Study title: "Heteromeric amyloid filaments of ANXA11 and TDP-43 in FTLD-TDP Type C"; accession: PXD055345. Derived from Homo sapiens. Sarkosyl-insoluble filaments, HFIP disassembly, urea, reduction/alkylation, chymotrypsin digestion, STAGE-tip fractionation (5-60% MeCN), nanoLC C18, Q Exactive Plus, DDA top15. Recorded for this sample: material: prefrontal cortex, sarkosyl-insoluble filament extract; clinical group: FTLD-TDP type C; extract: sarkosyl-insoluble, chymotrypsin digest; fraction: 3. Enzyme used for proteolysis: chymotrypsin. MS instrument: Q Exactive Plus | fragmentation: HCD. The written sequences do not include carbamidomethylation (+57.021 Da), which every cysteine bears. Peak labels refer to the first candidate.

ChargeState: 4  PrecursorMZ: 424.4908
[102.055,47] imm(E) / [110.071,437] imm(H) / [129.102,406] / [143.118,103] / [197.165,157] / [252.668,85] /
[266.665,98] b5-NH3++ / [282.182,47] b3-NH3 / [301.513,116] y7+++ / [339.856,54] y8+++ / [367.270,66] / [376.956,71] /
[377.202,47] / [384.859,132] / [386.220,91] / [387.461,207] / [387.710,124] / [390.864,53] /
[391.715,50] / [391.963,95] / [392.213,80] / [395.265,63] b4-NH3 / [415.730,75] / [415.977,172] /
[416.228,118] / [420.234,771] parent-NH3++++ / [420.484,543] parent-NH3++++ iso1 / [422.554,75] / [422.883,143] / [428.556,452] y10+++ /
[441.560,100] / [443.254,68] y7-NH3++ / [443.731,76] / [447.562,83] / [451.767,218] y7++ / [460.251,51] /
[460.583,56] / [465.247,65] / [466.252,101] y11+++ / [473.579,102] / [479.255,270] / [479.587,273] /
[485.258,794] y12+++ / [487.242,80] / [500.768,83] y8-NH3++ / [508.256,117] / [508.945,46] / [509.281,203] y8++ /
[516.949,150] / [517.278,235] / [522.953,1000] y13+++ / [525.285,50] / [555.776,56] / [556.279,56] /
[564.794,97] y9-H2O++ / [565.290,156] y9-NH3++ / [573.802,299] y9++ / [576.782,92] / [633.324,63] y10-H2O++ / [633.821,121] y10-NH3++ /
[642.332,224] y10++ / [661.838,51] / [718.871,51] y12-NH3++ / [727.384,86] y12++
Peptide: KLGIHEDSTNRRRL - very high, 99%
Calculated monoisotopic mass: 1693.9336 Da; Precursor mass error: +0.3 ppm; Intensity explained: 59%; Bonds covered: 7 of 13; From protein: Heat shock protein HSP 90-beta (HSP90AB1, P08238); Organism: Homo sapiens; Order not shown by the fragments: S8-L14